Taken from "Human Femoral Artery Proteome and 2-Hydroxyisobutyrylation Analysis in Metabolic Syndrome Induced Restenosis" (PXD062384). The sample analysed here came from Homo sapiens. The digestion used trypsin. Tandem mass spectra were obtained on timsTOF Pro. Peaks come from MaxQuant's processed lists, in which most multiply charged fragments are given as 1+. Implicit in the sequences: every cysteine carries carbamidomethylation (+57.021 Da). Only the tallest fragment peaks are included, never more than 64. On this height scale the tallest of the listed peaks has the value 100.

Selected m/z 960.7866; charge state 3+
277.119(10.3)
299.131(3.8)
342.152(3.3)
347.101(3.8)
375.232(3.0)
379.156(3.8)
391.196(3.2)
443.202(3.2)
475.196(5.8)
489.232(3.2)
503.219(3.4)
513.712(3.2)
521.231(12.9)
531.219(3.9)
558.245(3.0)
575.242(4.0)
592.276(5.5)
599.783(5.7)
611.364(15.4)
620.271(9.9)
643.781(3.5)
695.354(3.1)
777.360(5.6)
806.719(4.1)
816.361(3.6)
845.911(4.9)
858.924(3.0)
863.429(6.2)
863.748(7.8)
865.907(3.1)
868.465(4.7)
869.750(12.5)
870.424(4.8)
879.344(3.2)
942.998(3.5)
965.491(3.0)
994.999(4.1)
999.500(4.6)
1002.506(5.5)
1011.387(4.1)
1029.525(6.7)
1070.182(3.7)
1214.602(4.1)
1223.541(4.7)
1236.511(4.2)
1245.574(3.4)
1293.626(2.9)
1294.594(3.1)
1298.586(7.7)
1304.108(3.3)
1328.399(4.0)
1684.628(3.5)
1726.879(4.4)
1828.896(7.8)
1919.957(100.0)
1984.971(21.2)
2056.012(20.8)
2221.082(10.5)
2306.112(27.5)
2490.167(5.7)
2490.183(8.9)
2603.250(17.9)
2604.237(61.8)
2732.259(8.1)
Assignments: 375.232: y3, 611.364: y5, 868.465: y7, 999.500: y8, 1214.602: y10, 1828.896: y15, 1984.971: y17, 2056.012: y18, 2306.112: y20, 2604.237: y23, 277.119: b2, 575.242: b5, 1293.626: y23-H2O++, 879.344: b8-NH3, 391.196: VQY internal, 475.196: YSHS internal, 620.271: P(+15.99)GQSYA internal
Candidate: FEP(+15.99)GQSYAGVVQYSHSQMQEHVSLR
Chance of being right: 0.40
Observed mass: 2879.338 Da